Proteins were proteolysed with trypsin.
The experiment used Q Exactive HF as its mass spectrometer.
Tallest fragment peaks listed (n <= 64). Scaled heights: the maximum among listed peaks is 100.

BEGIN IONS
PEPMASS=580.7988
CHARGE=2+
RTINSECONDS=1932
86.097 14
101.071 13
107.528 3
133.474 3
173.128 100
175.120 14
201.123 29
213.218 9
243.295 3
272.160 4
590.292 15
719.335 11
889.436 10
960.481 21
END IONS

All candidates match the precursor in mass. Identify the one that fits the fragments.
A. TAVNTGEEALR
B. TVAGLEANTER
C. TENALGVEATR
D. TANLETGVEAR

B; TVAGLEANTER. How many b and y ions match? 3 for A, 7 for B, 1 for C and 1 for D.

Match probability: 99%
Peak assignments: 86.097 [immonium L/I] | 173.128 [a2] | 175.120 [y1] | 201.123 [b2] | 272.160 [b3] | 590.292 [y5] | 719.335 [y6] | 889.436 [y8] | 960.481 [y9]